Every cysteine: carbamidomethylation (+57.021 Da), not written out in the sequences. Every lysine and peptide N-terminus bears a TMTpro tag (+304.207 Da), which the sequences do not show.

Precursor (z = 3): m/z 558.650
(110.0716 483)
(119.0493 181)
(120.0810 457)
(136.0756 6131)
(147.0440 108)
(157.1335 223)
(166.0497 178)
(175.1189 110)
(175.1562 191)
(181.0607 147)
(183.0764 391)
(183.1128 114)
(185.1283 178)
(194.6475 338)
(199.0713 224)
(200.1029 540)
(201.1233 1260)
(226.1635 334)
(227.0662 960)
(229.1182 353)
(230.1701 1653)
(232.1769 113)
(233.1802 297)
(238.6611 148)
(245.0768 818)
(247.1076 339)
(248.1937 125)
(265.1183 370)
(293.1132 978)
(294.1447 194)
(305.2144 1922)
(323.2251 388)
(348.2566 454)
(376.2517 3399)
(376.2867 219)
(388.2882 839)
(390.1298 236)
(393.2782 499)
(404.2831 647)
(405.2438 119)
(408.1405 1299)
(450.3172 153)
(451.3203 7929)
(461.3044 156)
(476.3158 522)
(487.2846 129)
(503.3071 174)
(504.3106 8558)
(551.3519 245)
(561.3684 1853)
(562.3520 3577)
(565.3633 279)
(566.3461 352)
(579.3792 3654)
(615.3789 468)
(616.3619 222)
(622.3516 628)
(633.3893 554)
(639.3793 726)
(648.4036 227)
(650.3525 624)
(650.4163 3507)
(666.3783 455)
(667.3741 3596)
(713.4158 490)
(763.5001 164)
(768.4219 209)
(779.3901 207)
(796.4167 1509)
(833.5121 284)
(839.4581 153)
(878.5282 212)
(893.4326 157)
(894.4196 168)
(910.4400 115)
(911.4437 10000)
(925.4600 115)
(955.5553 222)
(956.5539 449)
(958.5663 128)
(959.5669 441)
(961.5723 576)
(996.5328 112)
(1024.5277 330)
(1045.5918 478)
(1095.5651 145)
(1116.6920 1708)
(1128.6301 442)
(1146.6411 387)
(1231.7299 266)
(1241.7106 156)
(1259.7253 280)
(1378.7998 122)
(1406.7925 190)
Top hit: AQYEDIAQK, probability 0.99
Modifications: only the fixed ones; Chemical formula: C62[13C]14H122N14[15N]4O23; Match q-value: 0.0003; Observed mass: 1672.928 Da; Stretches of unproven order: none
Matched peaks: {"136.0756": "imm(Y)", "157.1335": "internal IA-28", "185.1283": "internal IA", "200.1029": "internal AQ", "201.1233": "internal DI-28", "226.1635": "y1^2", "227.0662": "internal ED-18", "229.1182": "internal DI", "245.0768": "internal ED", "265.1183": "internal YE-28", "293.1132": "internal YE", "305.2144": "tag ion", "348.2566": "a1", "376.2517": "b1", "390.1298": "internal YED-18", "408.1405": "internal YED", "451.3203": "y1", "476.3158": "a2", "487.2846": "b2-17", "504.3106": "b2", "561.3684": "y2-18", "562.3520": "y2-17", "579.3792": "y2", "633.3893": "y3-17", "639.3793": "a3", "650.3525": "b3-17", "650.4163": "y3", "667.3741": "b3", "763.5001": "y4", "768.4219": "a4", "779.3901": "b4-17", "796.4167": "b4", "878.5282": "y5", "893.4326": "b5-18", "894.4196": "b5-17", "911.4437": "b5", "996.5328": "a6", "1024.5277": "b6", "1095.5651": "b7"}

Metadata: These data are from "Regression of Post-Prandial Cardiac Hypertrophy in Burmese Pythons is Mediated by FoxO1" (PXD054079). Taxonomy: Python bivittatus. The sample: material: heart ventricle tissue; mixed: pooled feeding timepoints (TMT multiplex). The protease used was trypsin. Instrument = Q Exactive HF-X. The software merged each recognised isotope cluster into one peak at charge 1.